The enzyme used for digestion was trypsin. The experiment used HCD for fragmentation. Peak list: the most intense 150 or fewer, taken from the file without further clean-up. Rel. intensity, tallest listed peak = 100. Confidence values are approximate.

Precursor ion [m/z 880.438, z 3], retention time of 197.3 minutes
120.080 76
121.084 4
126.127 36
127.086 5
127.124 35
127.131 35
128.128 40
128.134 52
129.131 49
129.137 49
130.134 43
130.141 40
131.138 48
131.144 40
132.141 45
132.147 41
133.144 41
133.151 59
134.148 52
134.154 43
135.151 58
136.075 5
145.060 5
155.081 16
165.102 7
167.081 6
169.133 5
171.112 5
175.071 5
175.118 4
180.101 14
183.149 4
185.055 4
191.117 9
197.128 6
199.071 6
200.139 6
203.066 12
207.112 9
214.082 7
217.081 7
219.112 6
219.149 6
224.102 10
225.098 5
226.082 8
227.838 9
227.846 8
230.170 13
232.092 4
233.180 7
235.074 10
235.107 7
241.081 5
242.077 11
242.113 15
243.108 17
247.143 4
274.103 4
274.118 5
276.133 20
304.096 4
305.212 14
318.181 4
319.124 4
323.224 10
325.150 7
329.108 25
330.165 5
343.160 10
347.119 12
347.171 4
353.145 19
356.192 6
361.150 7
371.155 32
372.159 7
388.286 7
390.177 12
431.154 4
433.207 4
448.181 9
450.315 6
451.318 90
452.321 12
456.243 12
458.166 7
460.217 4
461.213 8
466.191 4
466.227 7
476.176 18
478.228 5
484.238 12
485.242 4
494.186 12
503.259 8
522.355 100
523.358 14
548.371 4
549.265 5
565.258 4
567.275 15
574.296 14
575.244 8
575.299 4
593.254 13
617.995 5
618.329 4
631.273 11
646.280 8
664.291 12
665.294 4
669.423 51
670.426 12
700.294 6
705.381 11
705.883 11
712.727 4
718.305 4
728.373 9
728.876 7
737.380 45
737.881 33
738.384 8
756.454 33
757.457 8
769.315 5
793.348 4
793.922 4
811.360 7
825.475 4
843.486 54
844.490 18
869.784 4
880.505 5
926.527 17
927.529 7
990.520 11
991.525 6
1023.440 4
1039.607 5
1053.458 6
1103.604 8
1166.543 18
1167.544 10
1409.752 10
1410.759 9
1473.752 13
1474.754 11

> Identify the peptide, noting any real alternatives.
1. DSGSFVAFQNIPGSELM[Oxidation]SSFAK[TMTpro]: very strong

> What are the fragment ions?
120.080 F immonium, 121.084 F immonium iso1, 126.127 reporter ion, 127.086 internal-PG-CO, 127.124 reporter ion, 127.131 reporter ion, 128.128 reporter ion, 128.134 reporter ion, 129.131 reporter ion, 129.137 reporter ion, 130.134 reporter ion, 130.141 reporter ion, 131.138 reporter ion, 131.144 reporter ion, 132.141 reporter ion, 132.147 reporter ion, 133.144 reporter ion, 133.151 reporter ion, 134.148 reporter ion, 134.154 reporter ion, 135.151 reporter ion, 145.060 internal-SG, 155.081 internal-PG, 171.112 internal-VA, 175.071 a2+, 185.055 b2-H2O+, 191.117 internal-AF-CO, 199.071 internal-SE-H2O, 203.066 b2+, 207.112 internal-SF-CO, 217.081 internal-SE, 219.112 internal-AF, 219.149 internal-FV-CO, 224.102 internal-PGS-H2O, 232.092 a3+, 235.074 internal-M[Oxidation]S, 235.107 internal-SF, 242.077 b3-H2O+, 242.113 internal-PGS, 243.108 internal-QN, 247.143 internal-FV, 274.103 internal-GSE, 276.133 internal-FQ, 305.212 tag ion, 318.181 internal-FVA, 319.124 a4+, 329.108 b4-H2O+, 330.165 internal-SEL, 347.119 b4+, 347.171 internal-AFQ, 356.192 internal-QNI, 371.155 internal-PGSE, 372.159 internal-PGSE iso1, 390.177 internal-FQN, 451.318 y1+, 452.321 y1+ iso1, 461.213 internal-AFQN, 466.191 a5+, 476.176 b5-H2O+, 484.238 internal-PGSEL, 485.242 internal-PGSEL iso1, 494.186 b5+, 503.259 internal-FQNI, 522.355 y2+, 523.358 y2+ iso1, 565.258 a6+, 575.244 b6-H2O+, 593.254 b6+, 631.273 internal-PGSELM[Oxidation], 646.280 b7-H2O+, 664.291 b7+, 665.294 b7+ iso1, 669.423 y3+, 670.426 y3+ iso1, 705.381 y11-CH4SO++, 705.883 y11-CH4SO++ iso1, 728.373 y11-H2O++, 728.876 y11-H2O++ iso1, 737.380 y11++, 737.881 y11++ iso1, 738.384 y11++ iso2, 756.454 y4+, 757.457 y4+ iso1, 793.348 b8-H2O+, 793.922 y12++, 811.360 b8+, 825.475 y5-H2O+, 843.486 y5+, 844.490 y5+ iso1, 926.527 y6-CH4SO+, 927.529 y6-CH4SO+ iso1, 990.520 y6+, 991.525 y6+ iso1, 1039.607 y7-CH4SO+, 1053.458 b10+, 1103.604 y7+, 1166.543 b11+, 1167.544 b11+ iso1, 1409.752 y11-CH4SO+, 1410.759 y11-CH4SO+ iso1, 1473.752 y11+, 1474.754 y11+ iso1